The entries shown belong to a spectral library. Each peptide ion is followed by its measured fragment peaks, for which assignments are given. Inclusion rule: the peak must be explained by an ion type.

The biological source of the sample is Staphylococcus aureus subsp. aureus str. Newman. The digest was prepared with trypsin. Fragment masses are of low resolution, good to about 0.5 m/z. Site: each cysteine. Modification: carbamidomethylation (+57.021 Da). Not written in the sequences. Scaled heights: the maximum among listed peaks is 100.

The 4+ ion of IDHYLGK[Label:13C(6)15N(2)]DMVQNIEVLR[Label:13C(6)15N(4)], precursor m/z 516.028
185.18 3 y1
298.27 4 y2
377.35 4 y6++
397.39 15 y3
436.98 10 b11+++
526.38 57 y4
590.94 11 b10++
639.46 7 y5
654.80 20 b11++
711.90 100 b12++
768.59 8 b13++
How sure: 99%

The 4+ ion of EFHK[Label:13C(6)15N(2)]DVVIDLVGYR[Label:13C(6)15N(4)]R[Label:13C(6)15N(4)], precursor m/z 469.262
185.20 4 y1
259.18 2 b2-H2O
338.09 4 y8+++
392.24 31 y6++
423.35 28 b7-H2O++
432.32 9 b7++
449.71 34 y7++
506.33 100 y8++
533.23 11 b4-NH3
537.25 17 b9-H2O++
553.40 24 y4-H2O
555.90 42 y9++
603.02 75 b10++
605.48 17 y10++
How sure: 99%

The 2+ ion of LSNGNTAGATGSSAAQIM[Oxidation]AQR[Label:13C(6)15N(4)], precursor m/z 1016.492
531.38 23 y4
640.55 8 b7-H2O
641.42 12 b7-NH3
644.41 17 y5
768.38 14 b9-H2O
769.48 18 b9-NH3
772.50 35 y6
843.52 43 y7
850.65 18 y18-H2O++
859.59 9 y18++ or a10
869.56 11 b10-H2O
907.64 15 y19-H2O++
914.70 37 y8
984.58 53 y9-NH3
1001.70 40 y9
1088.72 19 y10
1101.65 7 b13-NH3
1127.73 7 y11-H2O
1145.69 95 y11
1228.82 8 y12-H2O
1242.76 10 b15-H2O
1243.80 8 b15-H2O isotope
1246.68 83 y12
1299.75 8 y13-H2O
1317.82 20 y13
1356.84 17 y14-H2O
1370.77 7 b16-H2O
1371.61 6 b16-H2O isotope
1374.70 100 y14
1388.78 13 b16
1445.85 50 y15
1483.87 8 b17-H2O
1484.76 8 b17-NH3
1501.85 13 b17
1528.81 5 y16-H2O
1546.96 14 y16
1648.96 7 b18
1848.05 9 b20
How sure: 99%

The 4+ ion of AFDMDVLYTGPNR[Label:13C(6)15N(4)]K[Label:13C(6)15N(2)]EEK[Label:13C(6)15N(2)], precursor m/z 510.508
191.06 8 a2
219.15 6 b2
334.10 3 b3
454.30 11 y11+++
492.27 24 y8++
542.63 33 y9++
580.27 6 b5
607.55 100 y15+++
624.21 55 y10++
656.65 20 y16+++
679.25 15 b6
680.71 22 y11++
730.57 5 y12++
787.92 21 y13++
792.36 9 b7
How sure: 99%